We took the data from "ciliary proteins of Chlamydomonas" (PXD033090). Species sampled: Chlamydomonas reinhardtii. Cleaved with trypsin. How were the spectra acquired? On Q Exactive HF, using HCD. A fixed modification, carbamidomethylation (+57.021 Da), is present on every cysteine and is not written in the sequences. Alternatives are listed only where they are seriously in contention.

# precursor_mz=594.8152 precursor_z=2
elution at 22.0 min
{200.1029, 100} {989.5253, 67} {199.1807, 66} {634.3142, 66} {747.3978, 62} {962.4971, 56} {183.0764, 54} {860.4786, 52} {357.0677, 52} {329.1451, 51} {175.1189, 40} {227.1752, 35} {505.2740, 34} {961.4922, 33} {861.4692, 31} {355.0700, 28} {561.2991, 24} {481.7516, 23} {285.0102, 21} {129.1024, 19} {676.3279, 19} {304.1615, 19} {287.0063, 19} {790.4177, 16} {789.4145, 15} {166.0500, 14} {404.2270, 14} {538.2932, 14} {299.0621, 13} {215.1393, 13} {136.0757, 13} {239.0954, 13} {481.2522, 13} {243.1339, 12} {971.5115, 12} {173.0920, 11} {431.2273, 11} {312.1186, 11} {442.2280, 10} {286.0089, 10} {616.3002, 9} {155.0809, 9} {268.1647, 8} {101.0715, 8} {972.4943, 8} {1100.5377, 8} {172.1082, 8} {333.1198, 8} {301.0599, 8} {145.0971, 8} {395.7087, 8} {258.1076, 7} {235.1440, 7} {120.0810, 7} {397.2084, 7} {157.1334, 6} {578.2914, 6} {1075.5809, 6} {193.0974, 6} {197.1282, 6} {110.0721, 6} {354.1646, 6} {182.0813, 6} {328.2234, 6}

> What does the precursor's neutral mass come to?
1187.616 Da, which is the difference m/z − 1.00728 multiplied by 2.

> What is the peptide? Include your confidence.
AQELIETGATR (0.99)

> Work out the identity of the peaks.
  175.12 y1
  404.23 y4
  505.27 y5
  634.31 y6
  747.40 y7
  860.48 y8
  989.53 y9
  200.10 b2
  329.15 b3
  442.23 b4
  616.30 y6-H2O
  971.51 y9-H2O
  972.49 y9-NH3
  183.08 b2-NH3
  312.12 b3-NH3
  172.11 a2
  145.10 int(AT-CO)
  155.08 int(AT-H2O)
  173.09 int(AT)
  215.14 int(EL-CO)
  243.13 int(EL)
  258.11 int(QE)
  101.07 imm Q
Probably co-isolated: ILTALDKEER (2+, m/z 594.34): b2 227.18, y2 304.16, b3 328.22, y4 561.30, y5 676.33, y6 789.41, y8 961.49